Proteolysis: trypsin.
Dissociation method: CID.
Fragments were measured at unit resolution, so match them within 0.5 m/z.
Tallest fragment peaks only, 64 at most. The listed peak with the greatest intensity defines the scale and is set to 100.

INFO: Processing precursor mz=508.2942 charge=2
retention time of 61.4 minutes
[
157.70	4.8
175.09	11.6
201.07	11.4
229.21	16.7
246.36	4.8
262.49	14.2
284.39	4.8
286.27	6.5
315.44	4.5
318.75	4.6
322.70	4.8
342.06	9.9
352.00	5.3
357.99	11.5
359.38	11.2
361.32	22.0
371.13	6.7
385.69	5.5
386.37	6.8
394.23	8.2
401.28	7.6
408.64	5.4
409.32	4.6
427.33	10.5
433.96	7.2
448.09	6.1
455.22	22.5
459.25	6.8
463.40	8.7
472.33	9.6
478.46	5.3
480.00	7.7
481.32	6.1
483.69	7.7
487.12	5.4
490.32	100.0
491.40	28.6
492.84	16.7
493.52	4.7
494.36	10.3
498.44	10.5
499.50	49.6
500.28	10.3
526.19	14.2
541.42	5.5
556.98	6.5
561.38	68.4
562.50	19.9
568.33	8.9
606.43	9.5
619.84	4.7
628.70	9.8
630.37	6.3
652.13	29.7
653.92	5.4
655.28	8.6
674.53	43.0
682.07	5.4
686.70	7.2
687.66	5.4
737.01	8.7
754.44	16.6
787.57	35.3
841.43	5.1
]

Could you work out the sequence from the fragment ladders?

The precursor is at m/z 508.2942, its charge is 2+, and its neutral mass is 1014.574 Da.

From the C-terminus, the y series, with water plus one proton (19.018) as its origin:
y1 175.09: +156.07 = R
y ion 361.32: +186.23 = tentatively W, or A + D, or E + G, or S + V, order unknown
y ion 490.32: +129.00 = E
y ion 561.38: +71.06 = A
y ion 674.53: +113.15 = L/I
y ion 787.57: +113.04 = L/I
Delta (MH+ - last y): 228.01 = tentatively D + L/I, or E + V, or M + P, or N + N, order unknown

Reading from the N-terminal end, the b series starts at a proton (1.007):
b2 229.21: +228.20 = tentatively D + L/I, or E + V, or M + P, or N + N, order unknown
b3 342.06: +112.85 = L/I
b4 455.22: +113.16 = L/I
b5 526.19: +70.97 = A
b6 655.28: +129.09 = E
b7 754.44: +99.16 = V
b8 841.43: +86.99 = S
Gap between the last b ion and the whole peptide (MH+, less water): 156.14 = R

Sequence with mass gaps: [gap 228.20]LLAEVSR. Read L as L or I.

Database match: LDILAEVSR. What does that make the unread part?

Gap 228.20 -> LD (228.111)
The peptide's calculated mass is 1014.571 Da.

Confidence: 99%
Assignments:
- y4, 490.32
- y5, 561.38
- parent-H2O++, 499.50
- y6, 674.53
- y7, 787.57
- y4 M+1, 491.40
- b4, 455.22
- y3, 361.32
- y5 M+1, 562.50
- b2, 229.21
- b7, 754.44
- b5, 526.19
- y1, 175.09
- a2, 201.07
- b3, 342.06
- y4-H2O, 472.33
- b6, 655.28
- y7++, 394.23
- b8, 841.43